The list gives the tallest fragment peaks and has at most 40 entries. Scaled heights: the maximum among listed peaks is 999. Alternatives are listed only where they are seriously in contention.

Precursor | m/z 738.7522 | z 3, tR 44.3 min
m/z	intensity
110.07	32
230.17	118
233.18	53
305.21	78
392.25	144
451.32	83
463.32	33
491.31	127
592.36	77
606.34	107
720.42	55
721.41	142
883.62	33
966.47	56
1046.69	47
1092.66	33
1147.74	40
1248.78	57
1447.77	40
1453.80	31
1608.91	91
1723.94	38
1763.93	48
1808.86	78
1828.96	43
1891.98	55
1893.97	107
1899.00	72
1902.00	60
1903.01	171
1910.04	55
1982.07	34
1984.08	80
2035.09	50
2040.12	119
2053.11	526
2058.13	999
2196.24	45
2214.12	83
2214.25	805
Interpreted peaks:
2214.25 → parent
392.25 → b1
491.31 → b2
606.34 → b3
1608.91 → y9
451.32 → y1
305.21 → tag ion
1248.78 → y5
966.47 → b7
1763.93 → b11
1046.69 → y3
1147.74 → y4
1723.94 → y10
883.62 → y2
463.32 → a2
Peptide call: [TMTpro]-SVDSSGETTYK[TMTpro]K[TMTpro] (prob. 99%)
Modifications: a TMTpro tag on the N-terminus, a TMTpro tag on K11 and a TMTpro tag on K12; Formula: C78[13C]21H163N17[15N]6O32; Theoretical neutral mass: 2213.2361 Da; Error: -0.6 ppm; Share of listed intensity explained: 36%; Bonds covered: 8 of 11; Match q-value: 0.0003; Protein match: Phosphatidylinositol 4-phosphate 5-kinase type-1 alpha (Pip5k1a, D3ZSI8); Location: 52-63; Species: Rattus norvegicus; Precursor neutral mass: 2213.235 Da

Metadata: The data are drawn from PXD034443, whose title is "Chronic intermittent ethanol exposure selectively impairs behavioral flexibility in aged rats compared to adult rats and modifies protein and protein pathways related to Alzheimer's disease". Biological source: Rattus norvegicus. Recorded for this sample: material: hippocampus; time: young adult (8 weeks old at start); tmt mix: ethanol gavage and water gavage rats; fraction: 4. Digested with trypsin. The experiment used Q Exactive HF as its mass spectrometer.